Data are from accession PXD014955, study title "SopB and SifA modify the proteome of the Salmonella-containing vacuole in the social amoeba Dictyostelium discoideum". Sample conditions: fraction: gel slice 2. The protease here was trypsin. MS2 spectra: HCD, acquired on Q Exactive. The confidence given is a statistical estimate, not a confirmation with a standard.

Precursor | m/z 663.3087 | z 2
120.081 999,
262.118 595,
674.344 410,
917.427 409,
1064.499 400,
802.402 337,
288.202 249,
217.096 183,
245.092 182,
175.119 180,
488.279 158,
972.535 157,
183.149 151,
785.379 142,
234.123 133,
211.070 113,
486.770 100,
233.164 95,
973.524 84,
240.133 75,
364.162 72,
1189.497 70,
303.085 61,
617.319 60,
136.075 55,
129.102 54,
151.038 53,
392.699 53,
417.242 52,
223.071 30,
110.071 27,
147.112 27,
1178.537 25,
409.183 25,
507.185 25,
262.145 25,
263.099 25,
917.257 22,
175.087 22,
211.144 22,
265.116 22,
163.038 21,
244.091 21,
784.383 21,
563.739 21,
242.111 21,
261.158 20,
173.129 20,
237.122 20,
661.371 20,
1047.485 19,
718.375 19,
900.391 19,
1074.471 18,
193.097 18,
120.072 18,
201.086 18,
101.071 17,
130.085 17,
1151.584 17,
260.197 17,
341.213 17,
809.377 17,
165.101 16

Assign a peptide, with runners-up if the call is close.
FNFDQGEAEIR
Match probability: 0.99

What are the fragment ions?
175.119,y1
288.202,y2
417.242,y3
488.279,y4
617.319,y5
674.344,y6
802.402,y7
917.427,y8
1064.499,y9
1178.537,y10
262.118,b2
409.183,b3
784.383,y7-H2O
785.379,y7-NH3
392.699,y7-H2O²⁺
900.391,y8-NH3
245.092,b2-NH3
507.185,b4-NH3
234.123,a2
201.086,int EA
244.091,int DQ
263.099,int FD
101.071,immonium Q
120.081,immonium F

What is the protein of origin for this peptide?
DOCK family protein (zizB, Q54CA8, Dictyostelium discoideum), residues 430 to 440.